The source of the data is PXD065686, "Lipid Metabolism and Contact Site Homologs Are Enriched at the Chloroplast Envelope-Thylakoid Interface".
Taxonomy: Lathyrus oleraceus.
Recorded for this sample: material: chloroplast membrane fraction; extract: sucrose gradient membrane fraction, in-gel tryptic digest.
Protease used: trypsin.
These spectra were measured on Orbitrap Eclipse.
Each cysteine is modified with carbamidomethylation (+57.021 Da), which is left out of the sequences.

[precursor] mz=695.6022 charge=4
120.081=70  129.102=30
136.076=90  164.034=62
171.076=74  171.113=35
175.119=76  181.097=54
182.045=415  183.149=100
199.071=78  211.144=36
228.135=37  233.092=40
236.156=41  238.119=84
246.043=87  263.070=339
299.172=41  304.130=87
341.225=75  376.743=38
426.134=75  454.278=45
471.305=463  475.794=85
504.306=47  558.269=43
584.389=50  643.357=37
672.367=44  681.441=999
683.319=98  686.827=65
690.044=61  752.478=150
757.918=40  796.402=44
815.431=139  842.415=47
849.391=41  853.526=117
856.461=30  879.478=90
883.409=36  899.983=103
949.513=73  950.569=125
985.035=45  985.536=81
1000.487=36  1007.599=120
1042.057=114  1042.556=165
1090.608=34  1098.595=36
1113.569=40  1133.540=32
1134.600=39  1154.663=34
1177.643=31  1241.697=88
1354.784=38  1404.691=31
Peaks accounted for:
mz,ion
175.12,y1
471.31,y4
236.16,y4²⁺
584.39,y5
681.44,y6
341.23,y6²⁺
752.48,y7
376.74,y7²⁺
853.53,y8
950.57,y9
475.79,y9²⁺
1007.60,y10
504.31,y10²⁺
1154.66,y11
1241.70,y12
1354.78,y13
856.46,y16²⁺
899.98,y17²⁺
949.51,y18²⁺
985.04,y19²⁺
1042.06,y20²⁺
1098.60,y21²⁺
1177.64,y23²⁺
263.07,b2
426.13,b3
454.28,y4-NH3
199.07,b2-CH4SO
171.11,int(AV)
183.15,int(PI-CO)
211.14,int(PI)
228.14,int(LN)
299.17,int(ALN)
120.08,imm(F)
136.08,imm(Y)
985.54,y19²⁺ isotope
1042.56,y20²⁺ isotope
Proposed peptide: DM[Oxidation]YSALNAVSGHYISFGPTAPIPAKR
Conf.: 99%
Calculated monoisotopic mass: 2778.3799 Da; Protein's organism: Pisum sativum; Observed mass: 2778.380 Da; Order taken from the database: D1-M2, S4-A5, G11-Y13, P23-K25